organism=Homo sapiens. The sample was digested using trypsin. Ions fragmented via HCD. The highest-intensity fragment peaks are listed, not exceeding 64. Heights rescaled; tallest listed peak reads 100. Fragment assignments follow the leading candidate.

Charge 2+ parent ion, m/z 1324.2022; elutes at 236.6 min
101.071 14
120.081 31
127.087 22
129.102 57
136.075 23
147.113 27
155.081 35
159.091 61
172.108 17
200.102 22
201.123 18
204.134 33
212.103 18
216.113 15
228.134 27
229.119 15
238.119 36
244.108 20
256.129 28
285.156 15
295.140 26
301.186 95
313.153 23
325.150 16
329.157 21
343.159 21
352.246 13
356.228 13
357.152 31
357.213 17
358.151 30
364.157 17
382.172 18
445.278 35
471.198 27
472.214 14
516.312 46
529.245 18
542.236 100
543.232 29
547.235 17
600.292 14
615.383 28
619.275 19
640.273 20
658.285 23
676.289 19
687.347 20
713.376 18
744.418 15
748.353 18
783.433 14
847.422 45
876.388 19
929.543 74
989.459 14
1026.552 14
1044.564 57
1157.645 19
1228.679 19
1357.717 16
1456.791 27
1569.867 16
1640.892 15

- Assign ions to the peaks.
  147.113 is y1 +K; 445.278 is y4 +AQV; 516.312 is y5 +A; 615.383 is y6 +V; 744.418 is y7 +E; 929.543 is y9 +GK; 1044.564 is y10 +N[+0.9840]; 1157.645 is y11 +L; 1228.679 is y12 +A; 1357.717 is y13 +E; 1456.791 is y14 +V; 1569.867 is y15 +I; 1640.892 is y16 +A; 155.081 is b2 +GP; 212.103 is b3 +G; 313.153 is b4 +T; 676.289 is b7 +SFE; 129.102 is y1-H2O; 356.228 is y3-H2O; 357.213 is y3-NH3; 1026.552 is y10-H2O; 295.140 is b4-H2O; 382.172 is b5-H2O; 529.245 is b6-H2O; 658.285 is b7-H2O; 876.388 is b9-H2O; 989.459 is b10-H2O; 127.087 is a2; 285.156 is a4; 172.108 is int(AQ-CO); 200.102 is int(AQ); 201.123 is int(VE-CO); 228.134 is int(QV); 229.119 is int(VE); 238.119 is int(PGT-H2O); 256.129 is int(PGT); 343.159 is int(PGTS); 101.071 is imm Q; 120.081 is imm F

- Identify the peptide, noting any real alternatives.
  GPGTSFEFALAIVEALN[+0.9840]GKEVAAQVK
Confidence: 99%
Next best: nothing close

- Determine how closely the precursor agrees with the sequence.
  We calculate m/z 1324.2025, so the error is -0.2 ppm.